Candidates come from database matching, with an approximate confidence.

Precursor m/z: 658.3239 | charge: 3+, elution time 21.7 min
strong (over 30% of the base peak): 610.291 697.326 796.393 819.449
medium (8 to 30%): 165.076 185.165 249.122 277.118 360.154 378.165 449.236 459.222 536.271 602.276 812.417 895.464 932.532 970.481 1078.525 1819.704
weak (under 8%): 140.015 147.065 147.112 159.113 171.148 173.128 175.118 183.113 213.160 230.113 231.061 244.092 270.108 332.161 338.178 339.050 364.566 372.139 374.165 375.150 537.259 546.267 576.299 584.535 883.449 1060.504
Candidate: FETVVSGETQVVSGTNYR (confidence 0.99)
Modifications: none
Explained intensity: 56%
Observed mass: 1971.950 Da
Order not shown by the fragments: F1-E2, S6-Q10, G14-N16
Assignments:
* 175.118 = y1
* 230.113 = int(TQ)
* 249.122 = a2
* 277.118 = b2
* 338.178 = y2
* 360.154 = b3-H2O
* 375.150 = int(SGET)
* 378.165 = b3
* 459.222 = b4-H2O
* 576.299 = b5
* 610.291 = y5
* 697.326 = y6
* 796.393 = y7
* 895.464 = y8
* 1060.504 = b10-H2O

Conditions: The sample: organism: Arabidopsis thaliana; strain: Columbia; material: native 2D gel piece of submerged culture medium; genotype: wild type; medium: B5 liquid medium with 1% sucrose; extract: in-gel Lys-C/trypsin digest. enzyme=trypsin. Instrument = Q Exactive; fragmentation = HCD.